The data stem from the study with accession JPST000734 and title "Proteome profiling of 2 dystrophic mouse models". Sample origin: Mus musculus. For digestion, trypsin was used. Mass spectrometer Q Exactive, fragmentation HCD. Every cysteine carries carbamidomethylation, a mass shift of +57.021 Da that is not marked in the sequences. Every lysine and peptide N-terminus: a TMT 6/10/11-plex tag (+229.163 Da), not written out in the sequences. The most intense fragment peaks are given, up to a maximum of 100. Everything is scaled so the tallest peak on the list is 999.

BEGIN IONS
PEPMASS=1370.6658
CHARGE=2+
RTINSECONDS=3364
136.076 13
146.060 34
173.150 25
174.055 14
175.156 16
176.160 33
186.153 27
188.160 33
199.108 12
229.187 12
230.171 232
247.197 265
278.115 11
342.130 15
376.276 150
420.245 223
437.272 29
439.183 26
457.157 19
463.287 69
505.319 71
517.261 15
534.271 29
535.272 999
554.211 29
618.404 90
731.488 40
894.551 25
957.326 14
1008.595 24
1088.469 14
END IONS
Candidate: W[+3.9949]DPPEDDGGCEIQNYILEK (0.90)
Modifications: oxidation to kynurenine on W1 | Monoisotopic mass: 2739.3104 Da | Mass error: +2.4 ppm | Backbone bonds with an ion: 9 of 18 | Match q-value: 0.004
Peak annotations:
immonium Y	136.076
cleaved tag	230.171
internal NY	278.115
internal PED	342.130
y(1)	376.276
b(1)	420.245
internal DPPE	439.183
internal PEDD	457.157
y(2)	505.319
b(2)-H2O	517.261
b(2)	535.272
internal PPEDD	554.211
y(3)	618.404
y(4)	731.488
y(5)	894.551
y(6)	1008.595
b(7)	1088.469